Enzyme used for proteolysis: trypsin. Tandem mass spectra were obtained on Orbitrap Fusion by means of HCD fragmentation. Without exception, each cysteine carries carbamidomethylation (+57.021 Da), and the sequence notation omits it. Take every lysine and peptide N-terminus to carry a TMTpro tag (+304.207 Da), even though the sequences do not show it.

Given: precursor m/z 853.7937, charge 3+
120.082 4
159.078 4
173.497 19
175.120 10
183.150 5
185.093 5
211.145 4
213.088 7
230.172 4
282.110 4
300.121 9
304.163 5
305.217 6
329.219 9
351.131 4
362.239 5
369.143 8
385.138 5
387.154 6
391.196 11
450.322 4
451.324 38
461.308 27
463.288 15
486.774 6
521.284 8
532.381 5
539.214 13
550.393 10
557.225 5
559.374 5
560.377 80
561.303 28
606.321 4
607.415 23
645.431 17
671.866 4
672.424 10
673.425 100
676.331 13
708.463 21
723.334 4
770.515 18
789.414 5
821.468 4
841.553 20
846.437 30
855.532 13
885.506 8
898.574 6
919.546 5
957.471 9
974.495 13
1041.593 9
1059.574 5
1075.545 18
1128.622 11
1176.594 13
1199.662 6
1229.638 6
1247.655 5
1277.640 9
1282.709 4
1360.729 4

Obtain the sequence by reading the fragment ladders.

The precursor is at m/z 853.7937, its charge is 3+, and its neutral mass is 2558.359 Da.

From the C-terminus, the y series, with water plus one proton (19.018) as its origin:
y1 451.324: +432.306 = K(+304.21)
y2 550.393: +99.069 = V
y3 607.415: +57.022 = G
y4 708.463: +101.048 = T
y5 855.532: +147.069 = F
y 1041.593: +186.061 = possibly W, or A + D, or E + G (order not shown)
y 1128.622: +87.029 = S
y 1199.662: +71.040 = A
Subtracting the last y ion from MH+: 1359.70 = an unassigned stretch

b series, N-terminal residue first, counted from a proton (1.007):
b1 362.239: +361.232 = G with the terminal +304.21
b2 463.288: +101.049 = T
b4 673.425: +210.137 = possibly L/I + P (order not shown)
b6 885.506: +212.081 = possibly D + P (order not shown)
b8 1059.574: +174.068 = tentatively S + S
b10 1247.655: +188.081 = possibly G + M, or S + T (order not shown)
b11 1360.729: +113.074 = L/I

Together the steps give GT[210.137 Da][212.081 Da][174.068 Da][188.081 Da]LAS[186.061 Da]FTGVK, with each open stretch written as its mass. I and L are not distinguished.

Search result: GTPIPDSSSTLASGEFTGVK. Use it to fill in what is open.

210.137 Da is PI, whose residues add up to 210.137.
212.081 Da is PD, whose residues add up to 212.080.
174.068 Da is SS, whose residues add up to 174.064.
188.081 Da is ST, whose residues add up to 188.080.
186.061 Da is GE, whose residues add up to 186.064.
Its calculated mass is 2558.372 Da, and the precursor gives 2558.359.

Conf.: fairly high, 90%
Peak assignments: 120.08 imm F, 282.11 internal-PDS-H2O, 300.12 internal-PDS, 305.22 intact tag, 362.24 b(1), 387.15 internal-PDSS, 451.32 y(1), 463.29 b(2), 532.38 y(2)-H2O, 550.39 y(2), 607.42 y(3), 645.43 a(4), 673.43 b(4), 708.46 y(4), 855.53 y(5), 885.51 b(6), 1041.59 y(7), 1059.57 b(8), 1128.62 y(8), 1199.66 y(9), 1229.64 b(10)-H2O, 1247.66 b(10), 1360.73 b(11)